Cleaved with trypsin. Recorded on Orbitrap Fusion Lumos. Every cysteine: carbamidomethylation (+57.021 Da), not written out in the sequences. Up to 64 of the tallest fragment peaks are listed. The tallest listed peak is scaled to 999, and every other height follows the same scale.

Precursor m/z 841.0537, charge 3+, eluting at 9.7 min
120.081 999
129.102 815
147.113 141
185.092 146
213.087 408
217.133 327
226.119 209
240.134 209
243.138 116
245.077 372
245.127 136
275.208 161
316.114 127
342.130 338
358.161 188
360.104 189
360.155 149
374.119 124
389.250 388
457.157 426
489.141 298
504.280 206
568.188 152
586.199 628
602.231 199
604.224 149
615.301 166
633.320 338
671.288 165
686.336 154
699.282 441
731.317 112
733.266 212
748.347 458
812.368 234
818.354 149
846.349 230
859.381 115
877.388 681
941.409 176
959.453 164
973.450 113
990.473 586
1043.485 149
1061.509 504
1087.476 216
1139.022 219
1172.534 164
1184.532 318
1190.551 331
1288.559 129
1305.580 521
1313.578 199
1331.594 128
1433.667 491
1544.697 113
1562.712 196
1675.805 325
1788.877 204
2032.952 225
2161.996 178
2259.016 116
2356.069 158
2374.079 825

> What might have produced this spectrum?
FPDEDEILEKDEALEDEDNKK
Confidence: confident

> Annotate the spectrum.
147.11 (y1); 275.21 (y2); 389.25 (y3); 504.28 (y4); 633.32 (y5); 748.35 (y6); 877.39 (y7); 990.47 (y8); 1061.51 (y9); 1190.55 (y10); 1305.58 (y11); 1433.67 (y12); 1562.71 (y13); 1675.81 (y14); 1788.88 (y15); 2032.95 (y17); 2162.00 (y18); 1139.02 (y19(2+)); 2374.08 (y20); 245.13 (b2); 360.16 (b3); 604.22 (b5); 733.27 (b6); 846.35 (b7); 1331.59 (b11); 129.10 (y1-18); 731.32 (y6-17); 859.38 (y7-18); 973.45 (y8-17); 1172.53 (y10-18); 1288.56 (y11-17); 1544.70 (y13-18); 2259.02 (y19-18); 2356.07 (y20-18); 1313.58 (b11-18); 217.13 (a2); 818.35 (a7); 185.09 (internal PD-28); 213.09 (internal PD); 245.08 (internal DE); 316.11 (internal DEA); 342.13 (internal PDE); 358.16 (internal DEI); 360.10 (internal DED); 374.12 (internal EDE); 457.16 (internal PDED); 586.20 (internal PDEDE); 699.28 (internal PDEDEI); 120.08 (imm. F)

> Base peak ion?
The peak at m/z 120.081 belongs to imm. F, i.e. the immonium ion of phenylalanine.